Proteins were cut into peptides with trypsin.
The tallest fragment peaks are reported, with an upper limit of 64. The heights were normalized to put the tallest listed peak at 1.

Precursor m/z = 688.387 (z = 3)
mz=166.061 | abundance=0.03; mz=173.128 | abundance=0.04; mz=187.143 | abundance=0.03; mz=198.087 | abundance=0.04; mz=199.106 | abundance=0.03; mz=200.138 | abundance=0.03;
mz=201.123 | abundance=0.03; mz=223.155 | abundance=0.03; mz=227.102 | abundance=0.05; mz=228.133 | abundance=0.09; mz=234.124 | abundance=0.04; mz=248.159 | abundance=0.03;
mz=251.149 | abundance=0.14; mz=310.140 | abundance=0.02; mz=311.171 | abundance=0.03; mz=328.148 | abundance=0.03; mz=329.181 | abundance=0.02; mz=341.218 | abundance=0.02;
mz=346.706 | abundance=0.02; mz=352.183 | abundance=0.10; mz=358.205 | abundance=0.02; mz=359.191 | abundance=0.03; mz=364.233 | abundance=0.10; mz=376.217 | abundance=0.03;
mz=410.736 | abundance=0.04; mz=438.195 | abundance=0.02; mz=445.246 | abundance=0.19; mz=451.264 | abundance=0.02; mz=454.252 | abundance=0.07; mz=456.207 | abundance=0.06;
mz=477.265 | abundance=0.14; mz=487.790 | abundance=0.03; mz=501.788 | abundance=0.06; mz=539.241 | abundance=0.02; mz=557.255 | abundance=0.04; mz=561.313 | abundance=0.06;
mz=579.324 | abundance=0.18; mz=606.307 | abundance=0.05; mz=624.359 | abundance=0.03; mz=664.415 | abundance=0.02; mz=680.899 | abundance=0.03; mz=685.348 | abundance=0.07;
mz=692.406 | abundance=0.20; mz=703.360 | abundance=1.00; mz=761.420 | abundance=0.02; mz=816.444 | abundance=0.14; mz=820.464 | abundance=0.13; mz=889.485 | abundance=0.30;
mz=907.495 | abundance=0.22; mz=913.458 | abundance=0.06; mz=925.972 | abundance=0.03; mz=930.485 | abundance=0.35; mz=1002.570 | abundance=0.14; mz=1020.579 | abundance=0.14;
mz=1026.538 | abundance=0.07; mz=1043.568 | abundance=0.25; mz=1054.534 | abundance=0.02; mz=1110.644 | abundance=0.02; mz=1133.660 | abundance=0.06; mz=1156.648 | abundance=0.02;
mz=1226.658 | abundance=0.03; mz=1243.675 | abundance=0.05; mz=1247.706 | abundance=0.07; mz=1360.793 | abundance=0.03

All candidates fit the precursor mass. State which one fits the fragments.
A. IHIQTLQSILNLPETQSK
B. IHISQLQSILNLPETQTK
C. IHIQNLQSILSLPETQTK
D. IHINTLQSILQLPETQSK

(B)

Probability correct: 0.99
Fragment annotation: y6 703.36, y8 930.49, b8-H2O 889.49, y9 1043.57, b8 907.50, b6 692.41, b8-H2O^2 445.25, b5 579.32, b2 251.15, b9 1020.58, b9-H2O 1002.57, y7 816.44, y4 477.27, b7 820.46, y6^2 352.18, b3 364.23, int. LN 228.13, b8^2 454.25, b11 1247.71, y6-H2O 685.35, y9-NH3 1026.54, b10 1133.66, y8-NH3 913.46, b9-H2O^2 501.79, int. PETQ 456.21, b5-H2O 561.31, y11 1243.68, y5 606.31, int. PE 227.10, int. IS-CO 173.13, b7^2 410.74, int. PETQT 557.26, int. LN-CO 200.14, y3-NH3 359.19, b11^2 624.36, int. PET 328.15, y2 248.16, a2 223.16, int. ISQ-H2O 311.17, b12^2 680.90, int. IS 201.12, y3 376.22, b12 1360.79, y11-NH3 1226.66, int. PE-CO 199.11, int. ISQ 329.18, b6^2 346.71, a6 664.42, int. ILN 341.22, b4 451.26, int. PET-H2O 310.14, y10 1156.65, y3-H2O 358.21